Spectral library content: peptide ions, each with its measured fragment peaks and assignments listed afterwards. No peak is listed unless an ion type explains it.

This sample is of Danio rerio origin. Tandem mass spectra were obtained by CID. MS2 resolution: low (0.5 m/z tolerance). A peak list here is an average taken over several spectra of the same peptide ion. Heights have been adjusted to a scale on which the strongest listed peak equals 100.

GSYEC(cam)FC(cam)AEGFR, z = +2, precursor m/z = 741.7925
322.0 16.91 <y2>; 379.2 100.00 <y3>; 380.2 18.12 <y3 13C>; 508.2 71.39 <y4>; 509.2 21.80 <y4 13C>;
579.2 93.46 <y5>; 580.2 26.71 <y5 13C>; 597.2 31.86 <b5>; 670.2 38.28 <y10^2>; 732.8 85.30 <precursor-18^2>;
739.2 55.27 <y6>; 886.4 87.84 <y7>; 887.4 45.21 <y7 13C>; 975.2 36.01 <b8>; 1046.4 80.81 <y8>;
1047.4 44.65 <y8 13C>; 1104.4 34.40 <b9>; 1105.4 23.93 <b9 13C>; 1175.4 47.46 <y9>; 1290.4 23.19 <b11-18>
Est. probability: 0.99

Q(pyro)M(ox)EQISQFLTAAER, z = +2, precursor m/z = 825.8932
304.2 44.12 <y2>; 375.2 92.58 <y3>; 376.2 18.68 <y3 13C>; 446.2 44.85 <y4>; 516.2 37.16 <b4>;
547.4 100.00 <y5>; 548.4 39.50 <y5 13C>; 629.4 71.14 <b5>; 660.4 44.85 <y6>; 716.4 19.40 <b6>;
807.6 54.25 <y7>; 817.0 51.46 <precursor-18^2>; 991.4 44.87 <b8>; 1022.6 91.70 <y9>; 1104.6 71.19 <b9>;
1105.6 33.69 <b9 13C>; 1135.8 17.07 <y10>; 1205.6 43.63 <b10>; 1206.6 38.82 <b10 13C>; 1347.6 47.29 <b12>;
1348.6 44.75 <b12 13C>; 1476.8 28.74 <b13>
Est. probability: 0.99

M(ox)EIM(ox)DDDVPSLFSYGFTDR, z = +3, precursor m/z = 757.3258
289.8 11.51 <y2>; 391.0 9.32 <y3>; 538.0 27.00 <y4>; 595.0 32.25 <y5>; 596.0 13.53 <y5 13C>;
645.6 18.47 <y11^2>; 713.0 14.03 <b12^2>; 751.4 100.00 <precursor-18^3>; 828.2 6.80 <y7-17>; 829.2 21.19 <b14-18^2>;
845.2 17.16 <y7>; 866.6 15.56 <b15^2>; 981.2 32.25 <b8>; 990.6 13.21 <b17^2>; 992.0 16.82 <y8>;
1039.2 5.60 <b18-18^2>
Est. probability: 0.99

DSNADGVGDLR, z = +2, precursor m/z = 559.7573
288.2 43.73 <y2>; 299.0 6.74 <b3-18>; 370.2 8.07 <b4-18>; 388.2 31.08 <b4>; 389.2 6.78 <b4 13C>;
403.2 8.71 <y3>; 460.2 100.00 <y4>; 461.2 23.60 <y4 13C>; 503.2 24.12 <b5>; 542.2 15.04 <b6-18>;
550.8 70.12 <precursor-18^2>; 616.4 56.35 <y6>; 617.4 20.06 <y6 13C>; 641.2 18.95 <b7-18>; 642.2 35.08 <b7-17>;
643.2 10.70 <b7-17 13C>; 659.2 32.06 <b7>; 660.2 10.81 <b7 13C>; 713.4 7.34 <y7-18>; 716.2 7.25 <b8>;
731.4 77.44 <y7>; 732.4 15.31 <y7 13C>; 802.4 12.52 <y8>; 831.2 9.58 <b9>; 944.4 7.57 <b10>
Est. probability: 0.99